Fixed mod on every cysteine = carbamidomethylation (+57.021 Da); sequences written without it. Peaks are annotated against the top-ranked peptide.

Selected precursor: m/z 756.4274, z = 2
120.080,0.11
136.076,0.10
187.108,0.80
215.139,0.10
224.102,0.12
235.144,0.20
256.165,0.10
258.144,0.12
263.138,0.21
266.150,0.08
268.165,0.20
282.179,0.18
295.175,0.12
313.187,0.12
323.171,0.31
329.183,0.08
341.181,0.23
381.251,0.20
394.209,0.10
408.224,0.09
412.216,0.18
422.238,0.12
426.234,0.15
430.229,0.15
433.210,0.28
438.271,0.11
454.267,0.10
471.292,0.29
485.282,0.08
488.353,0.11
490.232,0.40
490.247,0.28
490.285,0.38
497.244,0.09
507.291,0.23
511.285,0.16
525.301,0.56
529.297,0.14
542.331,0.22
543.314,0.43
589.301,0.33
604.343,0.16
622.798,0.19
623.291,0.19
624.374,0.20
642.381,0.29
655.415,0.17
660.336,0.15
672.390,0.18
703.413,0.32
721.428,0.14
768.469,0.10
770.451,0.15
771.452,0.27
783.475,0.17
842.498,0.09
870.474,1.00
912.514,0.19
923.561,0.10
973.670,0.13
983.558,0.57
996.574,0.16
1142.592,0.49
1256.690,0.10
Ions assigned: 433.21 (y4); 490.23 (y5 +G); 589.30 (y6 +V); 660.34 (y7 +A); 870.47 (y9 +PI); 215.14 (b2 +LT); 543.31 (b6); 642.38 (b7 +V); 923.56 (b10 +PIA); 268.17 (b3-H2O); 454.27 (b5-H2O); 525.30 (b6-H2O); 624.37 (b7-H2O); 721.43 (b8-H2O); 258.14 (internal AVS); 282.18 (internal PIA); 329.18 (internal AVSA); 341.18 (internal VGPS); 381.25 (internal AVPI); 438.27 (internal PIAVG)
Best candidate: LTAVSAVPIAVGPSVM
Estimated probability: 0.90
Runners-up: n/a
Mods: none
Formula: C68H118N16O20S
Precursor mass error: -1.8 ppm
Share of listed intensity explained: 38%
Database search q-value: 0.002
Observed mass: 1510.840 Da
Peptide ends: one end was not made by the enzyme
Order not shown by the fragments: L1-T2, A3-A6, P8-I9, P13-M16

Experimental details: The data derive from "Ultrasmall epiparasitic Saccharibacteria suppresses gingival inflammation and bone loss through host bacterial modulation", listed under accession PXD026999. The sample comes from Schaalia odontolytica. The sample: material: cell wall; medium: brain heart infusion (BHI) broth; time: 24 h growth; extract: mutanolysin-released cell wall proteins. Protease used: trypsin. Instrument used: Orbitrap Fusion.